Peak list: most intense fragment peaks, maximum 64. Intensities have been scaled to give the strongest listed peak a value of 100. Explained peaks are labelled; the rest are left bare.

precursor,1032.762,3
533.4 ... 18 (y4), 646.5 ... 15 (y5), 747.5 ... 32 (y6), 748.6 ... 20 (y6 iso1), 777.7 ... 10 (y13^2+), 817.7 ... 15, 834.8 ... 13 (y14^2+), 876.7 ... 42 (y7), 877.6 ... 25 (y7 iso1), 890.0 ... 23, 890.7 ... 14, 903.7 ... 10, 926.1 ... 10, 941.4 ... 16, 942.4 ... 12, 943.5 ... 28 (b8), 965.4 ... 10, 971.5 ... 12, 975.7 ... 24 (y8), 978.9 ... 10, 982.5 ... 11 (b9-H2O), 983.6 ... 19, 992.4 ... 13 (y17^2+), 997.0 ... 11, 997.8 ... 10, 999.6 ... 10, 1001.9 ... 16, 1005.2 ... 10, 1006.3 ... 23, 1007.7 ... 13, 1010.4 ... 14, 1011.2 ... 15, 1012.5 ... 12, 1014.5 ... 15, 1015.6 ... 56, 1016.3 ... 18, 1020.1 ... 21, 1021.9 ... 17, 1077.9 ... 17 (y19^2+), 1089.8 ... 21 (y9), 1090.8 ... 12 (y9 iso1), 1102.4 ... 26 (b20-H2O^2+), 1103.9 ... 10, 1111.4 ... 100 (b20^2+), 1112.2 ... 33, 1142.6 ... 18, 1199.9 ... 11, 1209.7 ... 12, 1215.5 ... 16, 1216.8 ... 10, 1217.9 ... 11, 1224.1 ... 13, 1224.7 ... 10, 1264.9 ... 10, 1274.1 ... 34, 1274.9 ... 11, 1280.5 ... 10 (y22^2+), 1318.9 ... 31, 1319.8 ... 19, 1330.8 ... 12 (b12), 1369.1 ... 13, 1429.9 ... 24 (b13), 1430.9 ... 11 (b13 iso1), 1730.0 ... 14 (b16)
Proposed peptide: M[+15.9949]GM[+15.9949]ADIYEGNTDVNGEDYNVETLDENR
Probability correct: 99%
Lower-ranked matches: n/a
Modifications: oxidation on M1 and oxidation on M3
Molecular formula: C125H190N34O54S2
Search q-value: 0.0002
Measured neutral mass: 3095.264 Da

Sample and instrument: The specimen is from Selaginella moellendorffii. Experimental condition: run type: fraction series; material: green tissue; extract: native protein extract, size exclusion chromatography; fraction: SEC fraction 06. Proteins were cut into peptides with trypsin. Acquisition instrument: Orbitrap Fusion Lumos. Fragments were measured at unit resolution, so match them within 0.5 m/z.